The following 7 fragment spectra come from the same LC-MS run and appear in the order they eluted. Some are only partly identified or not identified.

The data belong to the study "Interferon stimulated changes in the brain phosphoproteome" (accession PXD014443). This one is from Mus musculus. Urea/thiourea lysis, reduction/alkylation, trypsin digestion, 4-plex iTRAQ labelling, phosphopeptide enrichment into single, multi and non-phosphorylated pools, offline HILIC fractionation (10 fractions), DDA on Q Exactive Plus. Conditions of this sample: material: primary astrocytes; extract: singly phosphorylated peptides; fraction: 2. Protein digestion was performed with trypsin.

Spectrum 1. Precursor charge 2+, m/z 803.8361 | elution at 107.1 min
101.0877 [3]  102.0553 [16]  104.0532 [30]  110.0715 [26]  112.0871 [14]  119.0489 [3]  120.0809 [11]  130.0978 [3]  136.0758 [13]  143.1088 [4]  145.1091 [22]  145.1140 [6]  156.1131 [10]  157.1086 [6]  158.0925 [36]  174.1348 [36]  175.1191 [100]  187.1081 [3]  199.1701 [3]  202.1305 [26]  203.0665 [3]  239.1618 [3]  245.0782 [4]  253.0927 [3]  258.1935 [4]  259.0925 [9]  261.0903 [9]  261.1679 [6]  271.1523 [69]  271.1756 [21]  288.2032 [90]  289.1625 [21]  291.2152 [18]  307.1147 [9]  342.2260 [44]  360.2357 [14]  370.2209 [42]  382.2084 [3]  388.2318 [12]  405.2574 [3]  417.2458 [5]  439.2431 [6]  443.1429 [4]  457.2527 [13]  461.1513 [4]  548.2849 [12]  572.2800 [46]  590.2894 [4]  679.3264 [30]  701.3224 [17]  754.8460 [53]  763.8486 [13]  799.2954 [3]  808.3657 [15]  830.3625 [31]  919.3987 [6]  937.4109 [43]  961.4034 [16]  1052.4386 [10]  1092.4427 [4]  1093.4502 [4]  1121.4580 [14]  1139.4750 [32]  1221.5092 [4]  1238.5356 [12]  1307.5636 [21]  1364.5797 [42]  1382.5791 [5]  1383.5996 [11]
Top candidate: [+144.1021]-GS[+79.9663]VSDEEMMELR
P(correct): 0.90
Other candidates: [+144.1021]-GSVS[+79.9663]DEEMMELR (confidence 0.10)
Ion assignments, taking the likeliest candidate: 102.0553 imm E; 104.0532 imm M; 112.0871 imm R-NH3; 145.1091 tag ion; 157.1086 y1-H2O; 158.0925 y1-NH3; 174.1348 a1; 175.1191 y1; 187.1081 internal VS; 202.1305 b1; 203.0665 internal SD; 245.0782 internal DE; 259.0925 internal EE; 261.0903 internal EM; 271.1523 b2-H3PO4; 271.1756 y2-NH3; 288.2032 y2; 370.2209 b3-H3PO4; 417.2458 y3; 457.2527 b4-H3PO4; 461.1513 internal SDEE; 548.2849 y4; 572.2800 b5-H3PO4; 679.3264 y5; 701.3224 b6-H3PO4; 754.8460 p-H3PO4^2+; 799.2954 b6; 808.3657 y6; 830.3625 b7-H3PO4; 919.3987 y7-H2O; 937.4109 y7; 961.4034 b8-H3PO4; 1052.4386 y8; 1092.4427 b9-H3PO4; 1093.4502 b9-H3PO4 13C; 1121.4580 y9-H2O; 1139.4750 y9; 1238.5356 y10; 1307.5636 y11-H3PO4

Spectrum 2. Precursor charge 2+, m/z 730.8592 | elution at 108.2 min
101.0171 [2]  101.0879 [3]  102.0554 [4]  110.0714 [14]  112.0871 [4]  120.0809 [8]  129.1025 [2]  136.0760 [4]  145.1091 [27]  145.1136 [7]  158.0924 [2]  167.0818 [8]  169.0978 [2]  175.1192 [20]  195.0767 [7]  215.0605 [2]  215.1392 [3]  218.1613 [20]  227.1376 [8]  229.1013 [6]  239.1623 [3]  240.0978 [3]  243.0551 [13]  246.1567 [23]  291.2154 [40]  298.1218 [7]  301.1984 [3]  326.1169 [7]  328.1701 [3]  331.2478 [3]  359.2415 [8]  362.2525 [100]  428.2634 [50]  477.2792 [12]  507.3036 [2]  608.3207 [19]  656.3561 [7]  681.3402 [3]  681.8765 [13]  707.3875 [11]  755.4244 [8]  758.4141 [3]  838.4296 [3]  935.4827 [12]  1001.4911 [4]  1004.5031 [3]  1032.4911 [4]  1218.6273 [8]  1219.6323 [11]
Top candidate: [+144.1021]-TIS[+79.9663]PMVMDAK[+144.1021]
P(correct): 0.99
Other candidates: none close
Ion assignments: 145.1091 tag ion; 218.1613 a1; 229.1013 internal PM; 246.1567 b1; 291.2154 y1; 328.1701 internal PMV; 331.2478 a2; 359.2415 b2; 362.2525 y2; 428.2634 b3-H3PO4; 477.2792 y3; 608.3207 y4; 656.3561 b5-H3PO4; 681.8765 p-H3PO4^2+; 707.3875 y5; 755.4244 b6-H3PO4; 838.4296 y6; 935.4827 y7; 1001.4911 b8-H3PO4; 1004.5031 y8-H3PO4

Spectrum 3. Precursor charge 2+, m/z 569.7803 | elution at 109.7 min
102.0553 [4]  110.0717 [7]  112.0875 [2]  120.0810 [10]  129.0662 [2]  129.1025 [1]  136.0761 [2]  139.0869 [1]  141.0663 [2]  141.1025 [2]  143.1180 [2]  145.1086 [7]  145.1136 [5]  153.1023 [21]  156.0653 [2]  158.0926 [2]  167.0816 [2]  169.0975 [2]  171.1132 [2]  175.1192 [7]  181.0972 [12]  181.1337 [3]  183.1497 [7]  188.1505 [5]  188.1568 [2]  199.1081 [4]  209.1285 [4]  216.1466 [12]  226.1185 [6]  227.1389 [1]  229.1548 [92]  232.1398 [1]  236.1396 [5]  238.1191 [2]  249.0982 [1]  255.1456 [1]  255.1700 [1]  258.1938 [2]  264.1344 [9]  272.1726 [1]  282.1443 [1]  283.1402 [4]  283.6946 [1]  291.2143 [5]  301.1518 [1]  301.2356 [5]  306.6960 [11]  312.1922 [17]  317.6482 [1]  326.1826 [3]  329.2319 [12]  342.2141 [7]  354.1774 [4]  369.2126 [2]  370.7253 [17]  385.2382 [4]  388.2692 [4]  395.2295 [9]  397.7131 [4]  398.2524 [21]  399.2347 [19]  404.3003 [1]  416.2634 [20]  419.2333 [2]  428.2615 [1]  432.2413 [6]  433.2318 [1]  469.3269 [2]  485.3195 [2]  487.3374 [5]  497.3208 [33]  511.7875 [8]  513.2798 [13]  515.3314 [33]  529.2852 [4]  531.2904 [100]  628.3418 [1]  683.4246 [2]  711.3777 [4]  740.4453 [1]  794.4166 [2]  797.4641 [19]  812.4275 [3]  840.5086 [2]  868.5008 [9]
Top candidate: [+144.1021]-ALSDPTT[+79.9663]PL
P(correct): 0.95
Other candidates: [+144.1021]-ALSDPT[+79.9663]TPL (confidence 0.05)
Ion assignments, taking the likeliest candidate: 145.1086 tag ion; 171.1132 internal PT-CO; 181.0972 internal PT-H2O; 188.1505 a1; 199.1081 internal PT; 216.1466 b1; 229.1548 y2; 301.2356 a2; 312.1922 y3-H3PO4; 329.2319 b2; 388.2692 a3; 398.2524 b3-H2O; 416.2634 b3; 513.2798 b4-H2O; 531.2904 b4; 628.3418 b5; 711.3777 b6-H2O; 812.4275 b7-H3PO4

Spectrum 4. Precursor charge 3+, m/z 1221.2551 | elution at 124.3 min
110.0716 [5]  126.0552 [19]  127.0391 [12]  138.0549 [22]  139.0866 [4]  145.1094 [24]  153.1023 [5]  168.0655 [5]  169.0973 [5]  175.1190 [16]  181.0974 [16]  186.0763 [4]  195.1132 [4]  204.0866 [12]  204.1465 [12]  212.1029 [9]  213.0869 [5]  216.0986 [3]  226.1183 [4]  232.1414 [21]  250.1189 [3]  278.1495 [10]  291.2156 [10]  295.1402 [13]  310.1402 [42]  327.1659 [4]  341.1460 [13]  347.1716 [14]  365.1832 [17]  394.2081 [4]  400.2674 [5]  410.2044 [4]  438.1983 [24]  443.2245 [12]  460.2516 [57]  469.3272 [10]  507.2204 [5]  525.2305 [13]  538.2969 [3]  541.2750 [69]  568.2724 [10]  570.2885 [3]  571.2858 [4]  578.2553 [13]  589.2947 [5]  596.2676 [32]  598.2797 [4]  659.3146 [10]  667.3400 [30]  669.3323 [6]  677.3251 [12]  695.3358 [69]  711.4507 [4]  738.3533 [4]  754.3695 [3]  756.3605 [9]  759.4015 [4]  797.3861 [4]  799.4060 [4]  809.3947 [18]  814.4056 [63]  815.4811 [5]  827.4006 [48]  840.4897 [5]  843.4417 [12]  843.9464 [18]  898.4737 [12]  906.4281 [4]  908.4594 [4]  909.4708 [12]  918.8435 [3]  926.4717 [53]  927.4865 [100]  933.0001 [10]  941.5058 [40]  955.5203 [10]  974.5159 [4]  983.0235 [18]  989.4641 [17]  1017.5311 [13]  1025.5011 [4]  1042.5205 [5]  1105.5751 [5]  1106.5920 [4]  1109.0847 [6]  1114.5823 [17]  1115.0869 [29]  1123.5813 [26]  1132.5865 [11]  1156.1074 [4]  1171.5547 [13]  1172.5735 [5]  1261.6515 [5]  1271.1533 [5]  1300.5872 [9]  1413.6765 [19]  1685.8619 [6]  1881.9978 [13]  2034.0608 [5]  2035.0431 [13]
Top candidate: [+144.1021]-SPPDQSAVPNT[+79.9663]PPST[+79.9663]PVK[+144.1021]LEEDLPQEPTSR
P(correct): 0.95
Other candidates: none close
Ion assignments: 145.1094 tag ion; 175.1190 y1; 195.1132 internal PP; 204.1465 a1; 212.1029 internal PN; 213.0869 internal PD; 216.0986 internal QS; 226.1183 internal PQ; 232.1414 b1; 310.1402 internal PPD; 341.1460 internal PDQ; 438.1983 internal PPDQ; 443.2245 y4-NH3; 460.2516 y4; 469.3272 internal PVK[+144.1021]; 525.2305 internal PPDQS; 541.2750 b4; 571.2858 y5-H2O; 589.2947 y5; 596.2676 internal PPDQSA; 598.2797 internal PDQSAV; 669.3323 b5; 711.4507 internal PVK[+144.1021]LE; 738.3533 b6-H2O; 756.3605 b6; 797.3861 y7-NH3; 799.4060 a7; 809.3947 b7-H2O; 814.4056 y7; 827.4006 b7; 840.4897 internal PVK[+144.1021]LEE; 843.4417 y13^2+; 843.9464 y13^2+ 13C; 898.4737 a8; 908.4594 b8-H2O; 909.4708 y8-H2O; 926.4717 b8; 927.4865 y8; 933.0001 y15-NH3^2+; 941.5058 y15^2+; 983.0235 y16-H3PO4^2+; 1025.5011 y9-NH3; 1042.5205 y9; 1123.5813 y19-H3PO4^2+; 1132.5865 b19-H3PO4^2+; 1171.5547 y10; 1172.5735 y19^2+; 1300.5872 y11; 1413.6765 y12; 1685.8619 y13; 1881.9978 y15

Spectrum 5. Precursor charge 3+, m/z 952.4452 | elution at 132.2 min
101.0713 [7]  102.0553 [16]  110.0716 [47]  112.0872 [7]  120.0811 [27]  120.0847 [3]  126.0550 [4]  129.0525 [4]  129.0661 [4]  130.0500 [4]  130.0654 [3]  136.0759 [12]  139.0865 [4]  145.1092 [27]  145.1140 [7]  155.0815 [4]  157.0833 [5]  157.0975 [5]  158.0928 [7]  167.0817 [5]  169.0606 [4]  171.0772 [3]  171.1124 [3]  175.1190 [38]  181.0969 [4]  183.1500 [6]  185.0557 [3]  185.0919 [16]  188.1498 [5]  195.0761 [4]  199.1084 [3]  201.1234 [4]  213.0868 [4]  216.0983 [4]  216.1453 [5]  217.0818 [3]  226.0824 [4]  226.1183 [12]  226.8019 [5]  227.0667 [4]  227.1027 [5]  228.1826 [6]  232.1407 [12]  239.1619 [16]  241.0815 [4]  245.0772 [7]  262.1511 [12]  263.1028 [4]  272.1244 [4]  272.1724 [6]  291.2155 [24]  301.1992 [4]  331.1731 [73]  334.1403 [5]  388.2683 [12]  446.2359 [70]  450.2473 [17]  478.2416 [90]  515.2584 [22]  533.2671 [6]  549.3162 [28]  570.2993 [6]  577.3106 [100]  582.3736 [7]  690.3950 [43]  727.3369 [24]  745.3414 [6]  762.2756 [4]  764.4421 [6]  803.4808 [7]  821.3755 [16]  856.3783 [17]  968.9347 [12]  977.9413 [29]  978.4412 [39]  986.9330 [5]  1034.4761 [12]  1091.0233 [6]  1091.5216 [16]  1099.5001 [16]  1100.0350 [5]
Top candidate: [+144.1021]-ADFVIIPSEGIENRTDEPDS[+79.9663]PSSR
P(correct): 0.98
Other candidates: none close
Ion assignments: 102.0553 imm E; 112.0872 imm R-NH3; 120.0811 imm F; 145.1092 tag ion; 157.0975 internal PS-CO; 158.0928 y1-NH3; 167.0817 internal PS-H2O; 171.1124 internal GI; 175.1190 y1; 185.0919 internal PS; 188.1498 a1; 199.1084 internal EP-CO; 213.0868 internal PD; 216.1453 b1; 217.0818 internal SE; 227.0667 internal DE-H2O; 227.1027 internal EP; 245.0772 internal DE; 262.1511 y2; 263.1028 internal DF; 272.1244 internal PSS; 331.1731 b2; 446.2359 y4; 450.2473 a3; 478.2416 b3; 515.2584 y5-H3PO4; 549.3162 a4; 577.3106 b4; 690.3950 b5; 727.3369 y7-H3PO4; 803.4808 b6; 821.3755 y15-H3PO4^2+; 856.3783 y8-H3PO4; 977.9413 y18-H3PO4^2+; 978.4412 y18-H3PO4^2+ 13C; 1034.4761 y19-H3PO4^2+; 1091.0233 y20-H3PO4^2+

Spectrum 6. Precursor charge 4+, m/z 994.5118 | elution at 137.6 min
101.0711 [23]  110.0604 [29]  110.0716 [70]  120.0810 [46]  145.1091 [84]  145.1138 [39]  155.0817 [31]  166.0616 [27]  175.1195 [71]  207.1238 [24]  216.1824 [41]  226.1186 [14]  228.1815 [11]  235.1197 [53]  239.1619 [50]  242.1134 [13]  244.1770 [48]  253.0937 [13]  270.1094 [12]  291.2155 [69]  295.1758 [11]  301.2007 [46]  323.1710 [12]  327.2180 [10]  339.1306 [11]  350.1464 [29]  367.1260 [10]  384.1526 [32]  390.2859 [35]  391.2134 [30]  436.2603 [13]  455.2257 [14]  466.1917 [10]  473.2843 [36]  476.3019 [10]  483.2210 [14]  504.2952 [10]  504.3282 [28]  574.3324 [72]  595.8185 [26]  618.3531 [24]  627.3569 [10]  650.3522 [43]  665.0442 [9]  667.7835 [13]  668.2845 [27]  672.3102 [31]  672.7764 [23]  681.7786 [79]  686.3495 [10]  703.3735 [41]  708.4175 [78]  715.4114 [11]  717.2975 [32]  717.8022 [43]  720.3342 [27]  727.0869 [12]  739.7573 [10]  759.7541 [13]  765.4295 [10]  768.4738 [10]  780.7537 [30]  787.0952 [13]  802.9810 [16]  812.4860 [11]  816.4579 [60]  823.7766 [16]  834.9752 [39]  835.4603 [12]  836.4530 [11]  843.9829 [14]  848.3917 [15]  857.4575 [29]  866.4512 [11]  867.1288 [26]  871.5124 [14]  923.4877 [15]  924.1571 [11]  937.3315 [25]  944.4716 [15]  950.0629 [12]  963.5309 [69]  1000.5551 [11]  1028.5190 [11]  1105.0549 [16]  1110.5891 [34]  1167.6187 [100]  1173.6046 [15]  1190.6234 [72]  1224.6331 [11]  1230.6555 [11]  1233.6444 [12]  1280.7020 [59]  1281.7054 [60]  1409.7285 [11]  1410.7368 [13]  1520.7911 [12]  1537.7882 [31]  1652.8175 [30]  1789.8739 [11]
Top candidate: [+144.1021]-VM[+15.9949]LT[+79.9663]NIQNRSPK[+144.1021]PGPAPHDQELGFFLETGLQR
P(correct): 0.75
Other candidates: [+144.1021]-VM[+15.9949]LTNIQNRS[+79.9663]PK[+144.1021]PGPAPHDQELGFFLETGLQR (confidence 0.25)
Ion assignments, taking the likeliest candidate: 101.0711 imm Q; 110.0716 imm H; 120.0810 imm F; 145.1091 tag ion; 175.1195 y1; 216.1824 a1; 226.1186 internal GPA; 244.1770 b1; 323.1710 internal PGPA; 350.1464 internal PHD; 391.2134 b2; 473.2843 y4; 476.3019 a3; 504.2952 b3; 574.3324 y5; 650.3522 b10-H3PO4^2+; 686.3495 y6-NH3; 703.3735 y6; 720.3342 internal PHDQEL; 816.4579 y7; 834.9752 b12-H3PO4^2+; 923.4877 b13-H2O^2+; 963.5309 y8; 1105.0549 y20^2+; 1110.5891 y9; 1167.6187 y10; 1280.7020 y11; 1281.7054 y11 13C; 1409.7285 y12; 1410.7368 y12 13C; 1520.7911 y13-NH3; 1537.7882 y13; 1652.8175 y14; 1789.8739 y15

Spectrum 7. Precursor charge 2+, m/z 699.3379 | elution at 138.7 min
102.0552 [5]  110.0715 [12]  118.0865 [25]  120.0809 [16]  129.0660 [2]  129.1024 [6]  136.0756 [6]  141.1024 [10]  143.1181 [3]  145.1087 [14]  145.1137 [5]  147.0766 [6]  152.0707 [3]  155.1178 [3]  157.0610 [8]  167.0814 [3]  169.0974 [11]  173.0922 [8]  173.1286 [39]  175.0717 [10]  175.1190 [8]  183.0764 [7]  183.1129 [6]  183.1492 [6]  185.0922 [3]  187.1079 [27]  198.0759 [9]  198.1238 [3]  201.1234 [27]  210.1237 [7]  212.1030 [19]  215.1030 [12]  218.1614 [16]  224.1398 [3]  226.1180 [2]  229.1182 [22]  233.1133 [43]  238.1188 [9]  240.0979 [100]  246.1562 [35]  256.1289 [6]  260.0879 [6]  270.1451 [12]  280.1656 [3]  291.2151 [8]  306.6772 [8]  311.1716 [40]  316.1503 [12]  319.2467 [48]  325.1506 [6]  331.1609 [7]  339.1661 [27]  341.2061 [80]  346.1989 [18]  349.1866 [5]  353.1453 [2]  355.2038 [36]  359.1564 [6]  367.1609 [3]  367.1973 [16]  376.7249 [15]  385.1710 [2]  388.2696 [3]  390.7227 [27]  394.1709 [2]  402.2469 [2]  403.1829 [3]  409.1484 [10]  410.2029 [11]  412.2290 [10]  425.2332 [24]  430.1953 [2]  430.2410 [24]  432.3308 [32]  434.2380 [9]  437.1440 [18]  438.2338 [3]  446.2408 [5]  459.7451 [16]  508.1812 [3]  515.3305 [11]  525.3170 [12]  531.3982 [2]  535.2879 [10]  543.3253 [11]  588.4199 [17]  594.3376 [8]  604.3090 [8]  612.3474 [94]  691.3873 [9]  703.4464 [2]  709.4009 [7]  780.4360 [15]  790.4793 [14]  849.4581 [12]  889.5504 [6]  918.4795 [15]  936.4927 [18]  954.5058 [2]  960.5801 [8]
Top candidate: [+144.1021]-TPSLS[+79.9663]PASSLDV
P(correct): 0.99
Other candidates: none close
Ion assignments: 118.0865 y1; 145.1087 tag ion; 215.1030 y2-H2O; 218.1614 a1; 233.1133 y2; 238.1188 internal PAS-H2O; 246.1562 b1; 256.1289 internal PAS; 316.1503 internal SLD; 346.1989 y3; 402.2469 a3; 403.1829 internal SSLD; 412.2290 b3-H2O; 430.2410 b3; 515.3305 a4; 525.3170 b4-H2O; 543.3253 b4; 612.3474 b5-H3PO4; 709.4009 b6-H3PO4; 780.4360 b7-H3PO4; 954.5058 b9-H3PO4